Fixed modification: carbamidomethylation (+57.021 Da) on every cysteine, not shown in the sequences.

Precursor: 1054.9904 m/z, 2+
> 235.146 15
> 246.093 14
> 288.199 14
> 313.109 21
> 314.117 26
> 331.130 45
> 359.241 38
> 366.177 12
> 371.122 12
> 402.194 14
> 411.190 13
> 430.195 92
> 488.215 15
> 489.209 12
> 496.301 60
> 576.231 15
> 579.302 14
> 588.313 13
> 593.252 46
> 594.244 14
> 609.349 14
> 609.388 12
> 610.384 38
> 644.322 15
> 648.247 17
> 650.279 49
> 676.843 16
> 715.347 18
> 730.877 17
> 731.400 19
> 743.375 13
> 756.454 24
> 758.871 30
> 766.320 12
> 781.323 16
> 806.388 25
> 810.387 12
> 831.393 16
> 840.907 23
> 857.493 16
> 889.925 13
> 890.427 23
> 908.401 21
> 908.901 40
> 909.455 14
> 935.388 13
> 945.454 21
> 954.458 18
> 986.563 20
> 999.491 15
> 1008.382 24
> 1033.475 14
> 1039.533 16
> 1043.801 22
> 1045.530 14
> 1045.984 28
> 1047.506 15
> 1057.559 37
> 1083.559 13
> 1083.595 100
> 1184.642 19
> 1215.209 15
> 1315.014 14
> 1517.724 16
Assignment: DSQVYGN[+0.9840]CTPETFIHALR
Assignment confidence: likely, 80%
Observed mass: 2107.966 Da
Annotation: 288.20: y2; 359.24: y3; 496.30: y4; 609.39: y5; 756.45: y6; 857.49: y7; 1083.60: y9; 1184.64: y10; 758.87: y13++; 889.93: y15++; 331.13: b3; 430.20: b4; 593.25: b5; 650.28: b6; 831.39: y14-H2O++; 945.45: y16-NH3++; 313.11: b3-H2O; 576.23: b5-NH3; 1008.38: b9-H2O; 1045.98: precursor-H2O++; 890.43: y15++ 13C

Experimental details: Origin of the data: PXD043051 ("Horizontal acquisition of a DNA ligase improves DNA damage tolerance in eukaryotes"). Sample species: Adineta vaga. Sample conditions: material: whole animal soluble protein extract. Protein cleavage by trypsin. Measured on timsTOF Pro.